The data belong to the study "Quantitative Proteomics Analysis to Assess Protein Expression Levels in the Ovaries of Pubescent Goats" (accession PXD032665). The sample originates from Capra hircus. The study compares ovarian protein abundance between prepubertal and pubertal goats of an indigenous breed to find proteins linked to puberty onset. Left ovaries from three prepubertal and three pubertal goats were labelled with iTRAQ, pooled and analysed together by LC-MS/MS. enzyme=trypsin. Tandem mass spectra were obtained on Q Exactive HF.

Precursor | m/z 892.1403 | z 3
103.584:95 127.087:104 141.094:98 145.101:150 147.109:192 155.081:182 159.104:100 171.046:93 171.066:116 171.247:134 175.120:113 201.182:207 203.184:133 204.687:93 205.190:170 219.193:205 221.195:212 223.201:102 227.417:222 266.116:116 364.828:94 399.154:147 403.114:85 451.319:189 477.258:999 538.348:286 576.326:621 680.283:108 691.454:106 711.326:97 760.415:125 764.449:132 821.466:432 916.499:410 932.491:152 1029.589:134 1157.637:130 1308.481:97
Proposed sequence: (+304.21)-GDVPSVGLQGPDADLQGPESK(+304.21), very high, 99%
Modified residues: an iTRAQ 8-plex tag on the N-terminus and an iTRAQ 8-plex tag on K21
Molecular formula: C101[13C]14H188N30[15N]2O40
Theoretical neutral mass: 2673.4071 Da
Matched intensity: 54%
Bonds covered: 10 of 20
Neutral mass: 2673.399 Da
Peaks accounted for:
* 451.32 = y1
* 538.35 = y2
* 764.45 = y4
* 821.47 = y5
* 477.26 = b2
* 576.33 = b3
* 760.42 = b5
* 916.50 = b7
* 1029.59 = b8
* 1157.64 = b9
* 932.49 = y6-NH3
* 127.09 = int GP-CO
* 155.08 = int GP